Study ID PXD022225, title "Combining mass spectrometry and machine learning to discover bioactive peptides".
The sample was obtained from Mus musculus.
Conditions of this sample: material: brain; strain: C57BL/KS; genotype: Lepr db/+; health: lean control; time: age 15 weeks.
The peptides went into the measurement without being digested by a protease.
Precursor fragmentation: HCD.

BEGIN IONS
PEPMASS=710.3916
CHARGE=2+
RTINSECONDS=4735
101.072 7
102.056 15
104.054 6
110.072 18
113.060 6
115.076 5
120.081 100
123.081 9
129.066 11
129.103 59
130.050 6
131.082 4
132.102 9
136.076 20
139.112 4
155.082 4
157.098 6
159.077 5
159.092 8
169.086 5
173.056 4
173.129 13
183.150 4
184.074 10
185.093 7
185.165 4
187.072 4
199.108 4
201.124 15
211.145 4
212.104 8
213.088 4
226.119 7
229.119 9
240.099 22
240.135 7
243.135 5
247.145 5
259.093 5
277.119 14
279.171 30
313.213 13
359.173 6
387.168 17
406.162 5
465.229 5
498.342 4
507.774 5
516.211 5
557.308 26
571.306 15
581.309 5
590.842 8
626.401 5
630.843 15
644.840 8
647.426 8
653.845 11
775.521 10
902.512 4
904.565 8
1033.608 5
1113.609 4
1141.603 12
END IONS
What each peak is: F immonium 120.081 | y2+ 279.171 | b2+ 240.099 | b3+ 387.168 | E immonium 102.056 | b9++ 571.306 | b9+ 1141.603 | y6+ 775.521 | y1+ 132.102 | y7+ 904.565 | a2+ 212.104 | b10++ 644.840 | y9++ 590.842 | y5+ 647.426 | Q immonium 101.072 | a3+ 359.173 | y8+ 1033.608 | int. FEE 406.162 | b7++ 465.229 | b4+ 516.211 | a9+ 1113.609
ID: (-17.03)-QQFEEKRLVFL
Estimated confidence: 99%
Molecular formula: C67H102N16O18
Monoisotopic mass: 1418.7558 Da
Precursor error: +9.0 ppm
Matched intensity: 44%
Source protein: Protein kinase C and casein kinase substrate in neurons protein 1 (Pacsin1, Q61644)
Residues: 232-242
Protein's organism: Mus musculus
Observed mass: 1418.769 Da
Residues whose order the peaks leave open: Q1-Q2, L8-V9